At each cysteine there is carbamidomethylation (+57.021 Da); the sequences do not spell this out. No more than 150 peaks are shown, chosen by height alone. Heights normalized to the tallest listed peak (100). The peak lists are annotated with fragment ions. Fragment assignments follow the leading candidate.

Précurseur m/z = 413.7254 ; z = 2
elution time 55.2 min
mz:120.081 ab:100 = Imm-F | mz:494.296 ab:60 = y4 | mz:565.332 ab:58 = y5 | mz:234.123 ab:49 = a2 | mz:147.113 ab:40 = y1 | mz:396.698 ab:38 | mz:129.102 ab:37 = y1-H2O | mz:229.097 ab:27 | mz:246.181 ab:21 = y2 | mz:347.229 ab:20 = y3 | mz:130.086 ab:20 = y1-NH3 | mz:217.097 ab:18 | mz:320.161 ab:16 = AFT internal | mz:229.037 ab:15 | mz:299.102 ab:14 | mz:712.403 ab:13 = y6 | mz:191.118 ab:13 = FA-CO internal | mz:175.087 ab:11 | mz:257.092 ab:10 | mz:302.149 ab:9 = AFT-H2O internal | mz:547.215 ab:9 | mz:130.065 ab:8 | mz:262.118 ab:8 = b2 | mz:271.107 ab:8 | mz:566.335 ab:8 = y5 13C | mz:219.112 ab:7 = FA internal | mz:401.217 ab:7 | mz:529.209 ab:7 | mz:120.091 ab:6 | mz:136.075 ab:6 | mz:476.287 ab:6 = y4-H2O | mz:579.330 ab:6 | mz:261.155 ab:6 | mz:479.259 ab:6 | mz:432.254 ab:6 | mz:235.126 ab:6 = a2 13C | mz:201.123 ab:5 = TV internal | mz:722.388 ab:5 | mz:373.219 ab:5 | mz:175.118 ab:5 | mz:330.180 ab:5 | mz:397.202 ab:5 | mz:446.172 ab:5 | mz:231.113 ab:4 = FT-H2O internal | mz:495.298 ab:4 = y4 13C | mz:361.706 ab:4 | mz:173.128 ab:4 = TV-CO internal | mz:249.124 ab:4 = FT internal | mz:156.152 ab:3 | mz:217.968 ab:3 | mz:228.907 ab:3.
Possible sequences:
* NFAFTVK (99%)
Formula: C40H59N9O10
Calculated mass: 825.4385 Da
Mass error: -2.7 ppm
Intensity explained: 67%
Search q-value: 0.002
Taxon: Homo sapiens
Measured neutral mass: 825.436 Da
Stretches of unproven order: none

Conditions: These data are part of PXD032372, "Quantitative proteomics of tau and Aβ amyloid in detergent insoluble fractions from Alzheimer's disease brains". The sample under study is from Homo sapiens. Experimental condition: material: frontal cortex; clinical group: Alzheimer's disease. The digestion used trypsin. Fragmentation was carried out by HCD, with Orbitrap Eclipse as the instrument.